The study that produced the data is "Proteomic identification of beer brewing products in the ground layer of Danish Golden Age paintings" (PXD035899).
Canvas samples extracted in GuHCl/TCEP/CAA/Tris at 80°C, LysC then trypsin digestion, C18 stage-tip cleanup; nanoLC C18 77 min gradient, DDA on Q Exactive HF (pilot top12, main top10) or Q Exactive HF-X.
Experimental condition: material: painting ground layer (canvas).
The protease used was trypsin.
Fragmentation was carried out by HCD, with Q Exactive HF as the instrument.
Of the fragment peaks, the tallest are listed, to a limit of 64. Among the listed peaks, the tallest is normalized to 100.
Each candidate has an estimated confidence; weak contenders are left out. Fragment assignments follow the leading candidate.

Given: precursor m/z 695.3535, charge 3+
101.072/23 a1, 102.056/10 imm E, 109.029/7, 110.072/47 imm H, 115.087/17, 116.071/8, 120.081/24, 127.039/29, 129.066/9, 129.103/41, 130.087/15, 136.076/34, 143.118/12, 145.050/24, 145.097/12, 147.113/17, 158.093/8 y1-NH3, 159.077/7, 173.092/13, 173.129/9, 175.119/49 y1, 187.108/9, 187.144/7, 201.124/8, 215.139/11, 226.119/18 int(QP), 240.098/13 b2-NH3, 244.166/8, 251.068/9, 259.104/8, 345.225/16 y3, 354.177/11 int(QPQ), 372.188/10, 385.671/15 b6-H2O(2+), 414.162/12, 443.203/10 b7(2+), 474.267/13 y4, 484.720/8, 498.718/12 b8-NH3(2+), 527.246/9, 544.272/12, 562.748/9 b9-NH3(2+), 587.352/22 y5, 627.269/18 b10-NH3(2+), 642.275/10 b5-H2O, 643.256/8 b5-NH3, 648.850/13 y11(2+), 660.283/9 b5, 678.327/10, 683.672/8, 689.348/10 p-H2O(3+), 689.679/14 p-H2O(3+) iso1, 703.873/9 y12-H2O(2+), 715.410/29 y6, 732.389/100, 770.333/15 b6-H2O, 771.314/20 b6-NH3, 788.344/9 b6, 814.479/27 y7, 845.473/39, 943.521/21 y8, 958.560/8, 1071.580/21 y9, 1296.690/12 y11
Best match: QQQ[+0.9840]HHQPQQEVQLEGLR
Assignment confidence: 0.55
Other candidates: QQ[+0.9840]QHHQPQQEVQLEGLR - 0.35; Q[+0.9840]QQHHQPQQEVQLEGLR - 0.05